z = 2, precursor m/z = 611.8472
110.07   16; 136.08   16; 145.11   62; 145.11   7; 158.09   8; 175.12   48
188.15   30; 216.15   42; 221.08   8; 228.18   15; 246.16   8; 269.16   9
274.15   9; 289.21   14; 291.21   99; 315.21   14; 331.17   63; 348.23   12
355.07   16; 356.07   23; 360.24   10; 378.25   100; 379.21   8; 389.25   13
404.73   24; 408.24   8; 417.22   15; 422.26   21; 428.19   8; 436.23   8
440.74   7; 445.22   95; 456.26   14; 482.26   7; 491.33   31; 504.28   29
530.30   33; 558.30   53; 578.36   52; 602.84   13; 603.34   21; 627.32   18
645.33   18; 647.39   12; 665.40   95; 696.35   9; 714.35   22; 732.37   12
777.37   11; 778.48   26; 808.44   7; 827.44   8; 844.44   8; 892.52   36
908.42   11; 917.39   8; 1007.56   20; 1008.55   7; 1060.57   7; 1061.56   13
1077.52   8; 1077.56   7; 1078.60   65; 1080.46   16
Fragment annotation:
291.21 y1
378.25 y2
491.33 y3
578.36 y4
665.40 y5
778.48 y6
892.52 y7
504.28 y8++
216.15 b1
331.17 b2
445.22 b3
558.30 b4
645.33 b5
732.37 b6
360.24 y2-H2O
647.39 y5-H2O
428.19 b3-NH3
627.32 b5-H2O
714.35 b6-H2O
827.44 b7-H2O
188.15 a1
417.22 a3
530.30 a4
602.84 prec-H2O++
603.34 prec-NH3++
145.11 tag ion
Candidate peptides:
* [iTRAQ4plex]-AN[Deamidated]NLSSLSK[iTRAQ4plex] | confident
Molecular formula: C46[13C]6H91N13[15N]2O18
Monoisotopic mass: 1221.6809 Da
Error: -0.8 ppm
Intensity explained: 65%
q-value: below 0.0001
Source protein: Vesicle-trafficking protein SEC22b (Sec22b, O08547)
Measured neutral mass: 1221.680 Da

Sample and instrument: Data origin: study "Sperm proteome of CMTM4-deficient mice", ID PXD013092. Sample organism: Mus musculus. The sample: material: sperm; itraq mix: Cmtm4 knockout and wild type. Protein cleavage by trypsin. Acquisition was done on Q Exactive.